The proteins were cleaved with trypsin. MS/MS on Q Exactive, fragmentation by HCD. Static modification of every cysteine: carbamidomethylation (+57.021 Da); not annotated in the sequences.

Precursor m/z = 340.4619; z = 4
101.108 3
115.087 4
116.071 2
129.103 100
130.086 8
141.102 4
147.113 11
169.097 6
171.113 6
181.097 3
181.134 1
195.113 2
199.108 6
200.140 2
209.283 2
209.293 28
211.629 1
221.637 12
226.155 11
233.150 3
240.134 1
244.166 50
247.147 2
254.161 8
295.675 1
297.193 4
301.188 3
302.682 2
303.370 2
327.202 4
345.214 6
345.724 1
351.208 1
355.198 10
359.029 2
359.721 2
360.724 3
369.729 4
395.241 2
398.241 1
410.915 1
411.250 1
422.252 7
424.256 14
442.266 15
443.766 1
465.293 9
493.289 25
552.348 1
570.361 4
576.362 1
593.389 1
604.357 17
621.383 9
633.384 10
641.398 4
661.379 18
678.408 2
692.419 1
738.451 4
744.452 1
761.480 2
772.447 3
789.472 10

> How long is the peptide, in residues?
13 residues.

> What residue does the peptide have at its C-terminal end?
K, that is, lysine.

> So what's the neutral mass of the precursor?
Result 1357.818 Da; calc: (m/z − 1.00728) × 4.

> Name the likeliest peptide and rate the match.
KPRPAAPAKPTPK
Match confidence: 0.99
Other candidates: none

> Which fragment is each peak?
147.113 = y1, 244.166 = y2, 345.214 = y3, 442.266 = y4, 221.637 = y4²⁺, 570.361 = y5, 641.398 = y6, 738.451 = y7, 369.729 = y7²⁺, 410.915 = y12³⁺, 226.155 = b2, 621.383 = b6, 359.721 = b7²⁺, 789.472 = b8, 395.241 = b8²⁺, 129.103 = y1-H2O, 130.086 = y1-NH3, 327.202 = y3-H2O, 424.256 = y4-H2O, 552.348 = y5-H2O, 360.724 = y7-H2O²⁺, 604.357 = b6-NH3, 302.682 = b6-NH3²⁺, 351.208 = b7-NH3²⁺, 772.447 = b8-NH3, 101.108 = a1, 593.389 = a6, 761.480 = a8, 141.102 = internal PA-CO, 169.097 = internal PA, 171.113 = internal PT-CO, 181.097 = internal PT-H2O, 199.108 = internal PT, 200.140 = internal AK, 240.134 = internal PAA, 254.161 = internal PR, 297.193 = internal PAK, 398.241 = internal AKPT, 422.252 = internal PRPA, 493.289 = internal PRPAA, 411.250 = y12³⁺ iso1

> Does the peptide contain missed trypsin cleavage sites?
It has none.